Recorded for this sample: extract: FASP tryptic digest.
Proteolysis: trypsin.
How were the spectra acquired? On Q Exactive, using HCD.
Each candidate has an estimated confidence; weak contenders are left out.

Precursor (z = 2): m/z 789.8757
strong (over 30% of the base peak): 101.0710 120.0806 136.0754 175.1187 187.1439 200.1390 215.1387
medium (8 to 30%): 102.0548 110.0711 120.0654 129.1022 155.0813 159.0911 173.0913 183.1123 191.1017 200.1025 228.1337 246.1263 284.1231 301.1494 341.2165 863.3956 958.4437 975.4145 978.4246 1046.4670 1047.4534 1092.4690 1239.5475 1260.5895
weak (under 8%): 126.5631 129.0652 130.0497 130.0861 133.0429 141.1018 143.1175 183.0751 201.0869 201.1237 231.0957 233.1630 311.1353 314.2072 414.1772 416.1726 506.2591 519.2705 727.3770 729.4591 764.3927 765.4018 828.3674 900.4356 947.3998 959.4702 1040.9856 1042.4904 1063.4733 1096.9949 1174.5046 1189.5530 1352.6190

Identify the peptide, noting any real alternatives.
TIVEFHMTTEAQAT
Est. probability: 99%
Runners-up: none in contention

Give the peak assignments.
101.07 is imm(Q) | 102.05 is y1-H2O | 110.07 is imm(H) | 120.07 is y1 | 120.08 is imm(F) | 173.09 is y2-H2O | 187.14 is a2 | 191.10 is y2 | 215.14 is b2 | 301.15 is y3-H2O | 314.21 is b3 | 414.18 is internal EFH | 416.17 is internal FHM | 727.38 is b6 | 959.47 is b8 | 1189.55 is b10 | 1260.59 is b11

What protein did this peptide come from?
BPI fold-containing family B member 1 (BPIFB1, Q8TDL5, Homo sapiens), residues 127 to 140.

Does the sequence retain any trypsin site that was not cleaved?
The peptide contains none.

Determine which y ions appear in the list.
y1 and y2.

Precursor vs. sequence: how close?
The calculated m/z equals 789.8771; accordingly, the error equals -1.7 ppm.